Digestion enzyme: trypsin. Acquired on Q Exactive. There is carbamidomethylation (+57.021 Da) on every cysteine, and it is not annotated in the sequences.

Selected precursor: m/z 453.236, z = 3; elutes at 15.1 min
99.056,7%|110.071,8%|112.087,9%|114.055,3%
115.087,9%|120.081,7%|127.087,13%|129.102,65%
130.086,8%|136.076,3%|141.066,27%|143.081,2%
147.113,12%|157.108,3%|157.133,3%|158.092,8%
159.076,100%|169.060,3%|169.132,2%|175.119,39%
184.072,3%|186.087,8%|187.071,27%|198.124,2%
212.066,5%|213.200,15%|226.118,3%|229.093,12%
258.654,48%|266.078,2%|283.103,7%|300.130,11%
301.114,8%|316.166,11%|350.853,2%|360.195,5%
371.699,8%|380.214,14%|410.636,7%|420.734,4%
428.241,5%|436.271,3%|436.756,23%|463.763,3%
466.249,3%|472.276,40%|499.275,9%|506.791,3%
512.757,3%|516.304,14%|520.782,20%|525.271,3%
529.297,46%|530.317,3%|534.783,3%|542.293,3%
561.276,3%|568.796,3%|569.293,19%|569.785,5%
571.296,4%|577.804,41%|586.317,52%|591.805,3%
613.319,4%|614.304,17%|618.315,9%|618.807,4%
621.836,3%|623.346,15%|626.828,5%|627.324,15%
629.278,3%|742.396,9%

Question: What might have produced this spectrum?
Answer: DANNALKDANRR
Certainty: 0.99

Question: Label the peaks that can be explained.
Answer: 175.119 -> y1 | 516.304 -> y4 | 258.654 -> y4 2+ | 316.166 -> y5 2+ | 380.214 -> y6 2+ | 436.756 -> y7 2+ | 472.276 -> y8 2+ | 529.297 -> y9 2+ | 586.317 -> y10 2+ | 621.836 -> y11 2+ | 187.071 -> b2 | 301.114 -> b3 | 157.108 -> y1-H2O | 158.092 -> y1-NH3 | 499.275 -> y4-NH3 | 613.319 -> y5-H2O | 614.304 -> y5-NH3 | 742.396 -> y6-NH3 | 371.699 -> y6-NH3 2+ | 463.763 -> y8-NH3 2+ | 520.782 -> y9-NH3 2+ | 577.804 -> y10-NH3 2+ | 169.060 -> b2-H2O | 283.103 -> b3-H2O | 159.076 -> a2 | 186.087 -> int AN | 229.093 -> int NN | 300.130 -> int ANN | 112.087 -> immonium R-NH3

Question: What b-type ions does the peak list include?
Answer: b2 and b3.

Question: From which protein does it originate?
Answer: Paramyosin (DPMN_112278, A0A9D4QQI0), residues 433 to 444.

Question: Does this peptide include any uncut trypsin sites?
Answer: 2 found, after K7 and R11.